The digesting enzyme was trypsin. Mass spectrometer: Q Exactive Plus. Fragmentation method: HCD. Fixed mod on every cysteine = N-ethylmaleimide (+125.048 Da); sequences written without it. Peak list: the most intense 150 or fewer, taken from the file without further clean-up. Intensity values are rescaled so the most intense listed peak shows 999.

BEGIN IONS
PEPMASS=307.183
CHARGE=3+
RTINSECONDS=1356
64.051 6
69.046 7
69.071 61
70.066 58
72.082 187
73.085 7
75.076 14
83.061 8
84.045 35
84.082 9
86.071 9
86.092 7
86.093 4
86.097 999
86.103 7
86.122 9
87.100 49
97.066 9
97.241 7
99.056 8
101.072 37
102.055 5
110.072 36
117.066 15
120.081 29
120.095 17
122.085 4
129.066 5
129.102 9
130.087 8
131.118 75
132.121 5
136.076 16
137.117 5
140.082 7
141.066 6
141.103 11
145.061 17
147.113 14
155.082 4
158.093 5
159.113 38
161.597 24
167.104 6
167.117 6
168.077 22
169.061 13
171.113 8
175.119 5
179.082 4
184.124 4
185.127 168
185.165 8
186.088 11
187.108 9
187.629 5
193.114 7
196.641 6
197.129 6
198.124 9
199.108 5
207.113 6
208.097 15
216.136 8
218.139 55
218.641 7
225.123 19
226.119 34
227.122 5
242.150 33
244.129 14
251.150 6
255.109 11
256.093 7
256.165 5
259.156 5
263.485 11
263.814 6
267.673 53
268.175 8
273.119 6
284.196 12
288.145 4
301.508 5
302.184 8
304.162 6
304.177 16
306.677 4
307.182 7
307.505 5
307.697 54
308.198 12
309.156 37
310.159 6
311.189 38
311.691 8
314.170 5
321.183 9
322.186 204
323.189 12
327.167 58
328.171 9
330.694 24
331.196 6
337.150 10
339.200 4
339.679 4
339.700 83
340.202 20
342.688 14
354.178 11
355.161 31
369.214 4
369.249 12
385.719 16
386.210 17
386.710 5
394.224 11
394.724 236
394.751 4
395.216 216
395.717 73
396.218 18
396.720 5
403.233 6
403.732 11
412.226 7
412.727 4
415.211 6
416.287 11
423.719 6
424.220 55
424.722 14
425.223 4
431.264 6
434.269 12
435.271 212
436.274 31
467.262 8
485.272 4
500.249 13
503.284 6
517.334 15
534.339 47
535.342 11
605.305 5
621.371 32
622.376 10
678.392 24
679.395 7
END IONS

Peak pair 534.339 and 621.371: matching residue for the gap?
A difference of 87.032 is observed; it matches serine (S), residue mass 87.032.

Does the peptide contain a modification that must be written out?
Yes. Reportable: a heavy SILAC label on R8.

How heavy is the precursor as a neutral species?
918.527 Da, the result of (m/z minus 1.00728) times 3.

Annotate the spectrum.
185.127 y1; 322.186 y2; 161.597 y2^2; 435.271 y3; 218.139 y3^2; 534.339 y4; 267.673 y4^2; 621.371 y5; 311.189 y5^2; 678.392 y6; 339.700 y6^2; 403.732 y7^2; 242.150 b2; 485.272 b5; 167.117 y1-18; 304.177 y2-18; 259.156 y4-17^2; 302.184 y5-18^2; 330.694 y6-18^2; 394.724 y7-18^2; 395.216 y7-17^2; 225.123 b2-17; 467.262 b5-18; 301.508 precursor-17^3; 307.182 precursor^3; 117.066 int(GS-28); 145.061 int(GS); 158.093 int(QG-28); 159.113 int(SV-28); 186.088 int(QG); 187.108 int(SV); 226.119 int(GSV-18); 244.129 int(GSV); 251.150 int(LH); 255.109 int(QGS-18); 273.119 int(QGS); 72.082 imm. V; 84.045 imm. Q-17; 86.097 imm. L/I; 101.072 imm. Q; 110.072 imm. H; 73.085 imm. V iso1; 87.100 imm. L/I iso1; 218.641 y3^2 iso1; 227.122 int(GSV-18) iso1; 268.175 y4^2 iso1; 311.691 y5^2 iso1; 323.189 y2 iso1; 331.196 y6-18^2 iso1; 340.202 y6^2 iso1; 395.717 y7-17^2 iso1; 396.218 y7-17^2 iso2; 396.720 y7-17^2 iso3; 436.274 y3 iso1; 535.342 y4 iso1; 622.376 y5 iso1; 679.395 y6 iso1

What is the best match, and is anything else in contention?
IQGSVLHR(+10.01) - 0.99

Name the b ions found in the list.
b2 and b5.

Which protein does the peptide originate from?
Leukotriene A(4) hydrolase (pepCG10602, Q9VJ39), residues 107 to 114 (not unique: other genes encoding it, 1).

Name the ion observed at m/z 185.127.
m/z: 185.127 | Ion: y1 | Description: the last residue (R), charge 1+